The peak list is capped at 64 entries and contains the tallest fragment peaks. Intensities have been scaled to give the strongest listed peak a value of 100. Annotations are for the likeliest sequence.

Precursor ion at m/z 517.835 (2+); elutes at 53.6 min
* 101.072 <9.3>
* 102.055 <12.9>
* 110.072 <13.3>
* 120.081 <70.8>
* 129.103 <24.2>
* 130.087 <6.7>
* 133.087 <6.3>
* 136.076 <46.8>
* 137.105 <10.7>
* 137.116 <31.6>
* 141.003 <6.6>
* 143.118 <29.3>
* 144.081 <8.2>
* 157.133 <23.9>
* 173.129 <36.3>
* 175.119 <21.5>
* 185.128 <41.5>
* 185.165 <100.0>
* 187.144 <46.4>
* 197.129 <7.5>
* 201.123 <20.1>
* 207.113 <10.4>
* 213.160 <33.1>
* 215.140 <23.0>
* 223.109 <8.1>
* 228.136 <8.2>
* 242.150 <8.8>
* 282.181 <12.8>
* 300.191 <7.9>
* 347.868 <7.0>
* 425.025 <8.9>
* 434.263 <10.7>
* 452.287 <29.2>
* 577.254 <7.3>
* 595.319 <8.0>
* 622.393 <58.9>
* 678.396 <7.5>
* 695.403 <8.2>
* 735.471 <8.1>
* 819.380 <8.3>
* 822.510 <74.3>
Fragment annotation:
185.128,y1
185.165,a2
213.160,b2
282.181,b3-H2O
300.191,b3
452.287,y4
622.393,y6
735.471,y7
822.510,y8
Peptide: VLSIGLPVAR(+10) (secure)
Modifications: a heavy SILAC label on R10 | Elemental formula: C41[13C]6H85N9[15N]4O12 | Calculated monoisotopic mass: 1033.6523 Da | Share of listed intensity explained: 40% | Measured neutral mass: 1033.655 Da | Residues whose order the peaks leave open: V1-L2, G5-L6, P7-A9

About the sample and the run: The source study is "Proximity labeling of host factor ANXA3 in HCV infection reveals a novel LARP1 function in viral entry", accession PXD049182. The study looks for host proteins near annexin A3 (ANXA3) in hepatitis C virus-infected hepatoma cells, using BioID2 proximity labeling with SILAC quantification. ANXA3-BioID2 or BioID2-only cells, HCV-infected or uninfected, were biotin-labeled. Conditions of this sample: organism: Homo sapiens; hepatitis C virus; strain: Huh7.5; material: cell lysate streptavidin pull-down; extract: biotinylated proteins, streptavidin enrichment, in-gel trypsin digest. The enzyme used for digestion was trypsin. Note that the data were acquired on Q Exactive with HCD fragmentation.